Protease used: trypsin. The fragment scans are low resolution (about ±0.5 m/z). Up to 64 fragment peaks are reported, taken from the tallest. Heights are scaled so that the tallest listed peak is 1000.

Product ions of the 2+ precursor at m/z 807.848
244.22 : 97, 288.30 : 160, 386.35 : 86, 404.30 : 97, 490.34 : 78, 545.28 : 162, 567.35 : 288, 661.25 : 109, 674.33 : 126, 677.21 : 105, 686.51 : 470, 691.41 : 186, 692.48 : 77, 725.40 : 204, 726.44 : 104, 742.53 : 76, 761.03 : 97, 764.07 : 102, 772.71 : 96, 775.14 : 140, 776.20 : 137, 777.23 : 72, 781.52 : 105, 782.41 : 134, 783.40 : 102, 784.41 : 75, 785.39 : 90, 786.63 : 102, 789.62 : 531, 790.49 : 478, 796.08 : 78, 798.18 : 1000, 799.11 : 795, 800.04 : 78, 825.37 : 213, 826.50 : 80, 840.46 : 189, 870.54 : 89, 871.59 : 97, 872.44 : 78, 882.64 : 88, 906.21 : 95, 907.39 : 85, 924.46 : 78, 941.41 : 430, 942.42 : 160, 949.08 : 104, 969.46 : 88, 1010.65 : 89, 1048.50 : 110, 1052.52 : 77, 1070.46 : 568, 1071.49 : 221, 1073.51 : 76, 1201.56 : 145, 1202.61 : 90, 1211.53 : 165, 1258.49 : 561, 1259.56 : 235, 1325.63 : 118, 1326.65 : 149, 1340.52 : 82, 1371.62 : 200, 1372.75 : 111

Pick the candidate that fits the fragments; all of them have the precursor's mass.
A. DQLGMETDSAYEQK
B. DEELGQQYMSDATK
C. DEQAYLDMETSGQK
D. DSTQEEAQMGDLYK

Select A (DQLGMETDSAYEQK).

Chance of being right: 0.99
Peaks accounted for:
- y3+, 404.30
- y4+, 567.35
- y6+, 725.40
- y7+, 840.46
- y8+, 941.41
- y9+, 1070.46
- y10+, 1201.56
- y11+, 1258.49
- y12+, 1371.62
- y12++, 686.51
- b2+, 244.22
- b5+, 545.28
- b6+, 674.33
- b10+, 1048.50
- b11+, 1211.53
- b12+, 1340.52
- y8-NH3+, 924.46
- y9-H2O+, 1052.52
- y6+ iso1, 726.44
- y8+ iso1, 942.42
- y9+ iso1, 1071.49
- y10+ iso1, 1202.61
- y11+ iso1, 1259.56
- y12+ iso1, 1372.75